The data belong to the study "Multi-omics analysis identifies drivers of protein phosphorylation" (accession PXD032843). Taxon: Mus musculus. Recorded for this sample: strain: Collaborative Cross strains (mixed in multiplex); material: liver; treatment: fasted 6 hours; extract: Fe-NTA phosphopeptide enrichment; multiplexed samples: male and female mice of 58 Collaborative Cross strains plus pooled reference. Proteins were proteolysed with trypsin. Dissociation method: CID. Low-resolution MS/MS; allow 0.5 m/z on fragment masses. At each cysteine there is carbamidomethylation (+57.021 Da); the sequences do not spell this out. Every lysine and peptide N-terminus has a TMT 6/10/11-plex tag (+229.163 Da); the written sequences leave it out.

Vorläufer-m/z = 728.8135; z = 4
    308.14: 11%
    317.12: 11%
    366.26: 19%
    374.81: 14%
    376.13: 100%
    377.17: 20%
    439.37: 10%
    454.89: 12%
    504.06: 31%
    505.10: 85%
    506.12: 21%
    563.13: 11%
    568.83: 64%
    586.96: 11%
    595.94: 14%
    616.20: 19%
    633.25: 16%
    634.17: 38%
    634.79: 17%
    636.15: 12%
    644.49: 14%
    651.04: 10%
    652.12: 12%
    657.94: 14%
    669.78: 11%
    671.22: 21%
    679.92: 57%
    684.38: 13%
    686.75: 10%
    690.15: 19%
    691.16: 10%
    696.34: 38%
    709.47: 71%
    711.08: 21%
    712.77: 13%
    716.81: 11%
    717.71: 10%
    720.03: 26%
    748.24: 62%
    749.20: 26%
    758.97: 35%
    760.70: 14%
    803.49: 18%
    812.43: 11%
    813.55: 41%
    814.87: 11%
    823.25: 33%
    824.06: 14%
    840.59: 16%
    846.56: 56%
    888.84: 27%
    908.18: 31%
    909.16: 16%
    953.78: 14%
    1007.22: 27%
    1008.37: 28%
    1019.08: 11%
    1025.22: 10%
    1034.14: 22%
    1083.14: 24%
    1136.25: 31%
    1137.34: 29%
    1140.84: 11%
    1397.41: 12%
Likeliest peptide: FGESEEVEMEVES[Phospho]DEEDQEK
Reliability: very high
PTMs: phosphorylation on S13 | Chemical formula: C112[13C]8H185N24[15N]2O53PS | Share of listed intensity explained: 41% | Bonds covered: 10 of 19 | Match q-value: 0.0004 | Source protein: Splicing factor 3A subunit 1 (Sf3a1, Q8K4Z5) | Protein positions: 317-336 | Species: Mus musculus | Neutral mass: 2911.225 Da | Residues the ladder does not order: F1-E3, S4-E6, V11-E16
Fragment assignments: 376.13 -> y1; 505.10 -> y2; 748.24 -> y4; 634.17 -> b9^2; 758.97 -> y10^2; 823.25 -> y11^2; 908.18 -> b6; 1136.25 -> b8; 504.06 -> b7^2 or y6^2; 888.84 -> y12^2; 1007.22 -> b7; 749.20 -> y4 M+1; 506.12 -> y2 M+1; 377.17 -> y1 M+1; 616.20 -> y3-NH3; 909.16 -> b6 M+1; 633.25 -> y3; 563.13 -> b3; 317.12 -> y3^2